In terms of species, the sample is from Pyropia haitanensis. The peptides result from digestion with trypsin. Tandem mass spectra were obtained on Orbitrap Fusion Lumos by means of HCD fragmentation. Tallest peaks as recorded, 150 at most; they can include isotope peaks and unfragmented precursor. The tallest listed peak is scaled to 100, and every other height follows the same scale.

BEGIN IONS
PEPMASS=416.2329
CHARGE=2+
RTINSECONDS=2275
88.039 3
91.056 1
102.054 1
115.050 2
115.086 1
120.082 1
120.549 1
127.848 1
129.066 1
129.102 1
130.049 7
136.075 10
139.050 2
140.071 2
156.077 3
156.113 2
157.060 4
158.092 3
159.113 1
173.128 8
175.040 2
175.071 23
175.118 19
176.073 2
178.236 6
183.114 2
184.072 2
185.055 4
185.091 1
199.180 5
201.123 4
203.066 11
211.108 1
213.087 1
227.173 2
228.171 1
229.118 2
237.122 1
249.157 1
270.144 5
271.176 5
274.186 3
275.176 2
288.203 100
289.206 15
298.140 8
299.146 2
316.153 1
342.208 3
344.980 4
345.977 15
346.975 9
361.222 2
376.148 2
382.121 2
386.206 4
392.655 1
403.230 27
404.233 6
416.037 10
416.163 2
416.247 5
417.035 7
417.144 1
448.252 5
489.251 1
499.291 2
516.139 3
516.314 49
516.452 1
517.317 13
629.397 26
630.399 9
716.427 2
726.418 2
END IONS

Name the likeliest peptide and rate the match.
DSLLDLR
Confidence: 99%

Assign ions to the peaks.
288.203 y2, 516.314 y4, 403.230 y3, 629.397 y5, 175.071 a2, 175.118 y1, 289.206 y2 isotope, 517.317 y4 isotope, 203.066 b2, 630.399 y5 isotope, 298.140 b3-18, 173.128 internal-SL-28, 404.233 y3 isotope, 271.176 y2-17, 199.180 internal-LL-28, 185.055 b2-18, 201.123 internal-SL, 386.206 y3-17, 158.092 y1-17, 88.039 a1, 716.427 y6, 499.291 y4-17, 229.118 internal-LD, 176.073 a2 isotope, 227.173 internal-LL, 299.146 b3-18 isotope, 183.114 internal-SL-18, 316.153 b3

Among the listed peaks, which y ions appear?
y1, y2, y3, y4, y5 and y6.